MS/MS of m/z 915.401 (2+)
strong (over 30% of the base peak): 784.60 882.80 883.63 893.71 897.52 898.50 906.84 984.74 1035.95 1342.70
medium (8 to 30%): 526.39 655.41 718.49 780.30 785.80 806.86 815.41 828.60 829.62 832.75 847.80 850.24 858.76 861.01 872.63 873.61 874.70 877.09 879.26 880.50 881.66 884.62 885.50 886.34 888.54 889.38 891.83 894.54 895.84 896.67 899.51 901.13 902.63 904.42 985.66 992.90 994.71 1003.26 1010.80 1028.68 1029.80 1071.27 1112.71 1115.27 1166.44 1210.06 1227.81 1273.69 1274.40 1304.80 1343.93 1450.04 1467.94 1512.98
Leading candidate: LSGTEDDQTVEEYESK
Reliability: firm
Modifications: none
Elemental formula: C75H116N18O35
Monoisotopic mass: 1828.7850 Da
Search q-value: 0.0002
Protein: AP2/ERF domain-containing protein (SELMODRAFT_440731, D8RDZ9)
Observed mass: 1828.787 Da
Residues the ladder does not order: L1-E5, E14-K16
Identified fragments: y(4)+ at 526.39 | y(5)+ at 655.41 | b(7)+ at 718.49 | y(6)+ at 784.60 | b(8)-H2O+ at 828.60 | y(7)+ at 883.63 | y(7)+ 13C at 884.62 | precursor-H2O++ at 906.84 | y(8)+ at 984.74 | y(8)+ 13C at 985.66 | b(10)-H2O+ at 1028.68 | b(10)-H2O+ 13C at 1029.80 | y(9)+ at 1112.71 | y(10)+ at 1227.81 | b(12)+ at 1304.80 | y(11)+ at 1342.70 | b(13)+ at 1467.94

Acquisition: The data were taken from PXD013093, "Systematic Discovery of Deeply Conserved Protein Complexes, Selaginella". The biological source of the sample is Selaginella moellendorffii. Sample details: run type: fraction series; material: green tissue; extract: native protein extract, size exclusion chromatography; fraction: SEC fraction 12. Digestion was done with trypsin. Spectra from Orbitrap Fusion Lumos. Low-resolution MS/MS; allow 0.5 m/z on fragment masses.